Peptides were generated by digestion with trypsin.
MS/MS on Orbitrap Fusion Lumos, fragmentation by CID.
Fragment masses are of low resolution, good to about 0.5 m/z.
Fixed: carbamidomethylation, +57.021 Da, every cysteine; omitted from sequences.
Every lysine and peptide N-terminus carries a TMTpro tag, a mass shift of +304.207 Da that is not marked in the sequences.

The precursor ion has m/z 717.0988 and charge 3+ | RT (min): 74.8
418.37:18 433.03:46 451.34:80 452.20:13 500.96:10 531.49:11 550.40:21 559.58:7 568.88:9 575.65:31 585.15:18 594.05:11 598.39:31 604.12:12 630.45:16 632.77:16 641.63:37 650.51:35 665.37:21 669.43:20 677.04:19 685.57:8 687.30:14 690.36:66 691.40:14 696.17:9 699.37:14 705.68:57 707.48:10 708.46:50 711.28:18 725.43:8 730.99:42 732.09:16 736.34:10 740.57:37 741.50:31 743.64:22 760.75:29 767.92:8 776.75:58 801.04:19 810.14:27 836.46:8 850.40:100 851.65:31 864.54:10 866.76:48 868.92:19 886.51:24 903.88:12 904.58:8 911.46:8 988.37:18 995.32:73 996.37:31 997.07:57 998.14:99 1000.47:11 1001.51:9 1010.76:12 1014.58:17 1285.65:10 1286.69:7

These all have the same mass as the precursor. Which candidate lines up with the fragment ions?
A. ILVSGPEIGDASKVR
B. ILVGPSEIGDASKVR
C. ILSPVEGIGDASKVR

Option B. Matches (b and y ions) = 12 for A, 14 for B and 11 for C.

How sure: 0.98
Annotation: y5 864.54, y5++ 433.03, y8++ 575.65, y12++ 760.75, y13++ 810.14, y14++ 866.76, b1 418.37, b2 531.49, b3 630.45, b4 687.30, b7 1000.47, b7++ 500.96, b10 1285.65, b14++ 988.37, b4-H2O 669.43, precursor-H2O+++ 711.28, b7 isotope 1001.51, b10 isotope 1286.69